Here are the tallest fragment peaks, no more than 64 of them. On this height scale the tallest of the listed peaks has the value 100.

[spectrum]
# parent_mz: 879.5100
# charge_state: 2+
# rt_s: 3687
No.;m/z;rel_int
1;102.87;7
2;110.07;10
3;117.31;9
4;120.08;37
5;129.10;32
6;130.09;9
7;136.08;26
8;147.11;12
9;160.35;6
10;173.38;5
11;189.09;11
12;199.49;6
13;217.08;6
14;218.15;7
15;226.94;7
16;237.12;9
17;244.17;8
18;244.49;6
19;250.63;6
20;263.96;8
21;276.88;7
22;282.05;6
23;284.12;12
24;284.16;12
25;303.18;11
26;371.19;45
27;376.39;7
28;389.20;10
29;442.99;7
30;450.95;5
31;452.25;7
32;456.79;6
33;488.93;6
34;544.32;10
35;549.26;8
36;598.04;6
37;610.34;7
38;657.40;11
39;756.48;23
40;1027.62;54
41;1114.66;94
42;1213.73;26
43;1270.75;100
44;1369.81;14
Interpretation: STLSVGVSGTLVLLQGAR
Conf.: almost certain
Modifications: none
Molecular formula: C76H136N22O25
Mass error: +0.4 ppm
Explained intensity: 58%
Bond coverage: 10 of 17
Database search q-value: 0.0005
Source protein: Monocyte differentiation antigen CD14 (CD14, P08571)
Protein positions: 355-372
Measured neutral mass: 1757.005 Da
Residues whose order the peaks leave open: S1-T2, L3-S4, G9-L11, L14-Q15, G16-R18
Fragment assignments:
y13	1270.75
y11	1114.66
y10	1027.62
b4-H2O	371.19
y12	1213.73
y7	756.48
y14	1369.81
b3-H2O	284.16
b2	189.09
y3	303.18
y6	657.40
b4	389.20
y5	544.32

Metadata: The origin of the sample is Homo sapiens. Experimental condition: material: cerebrospinal fluid. enzyme=trypsin. Run on Q Exactive HF.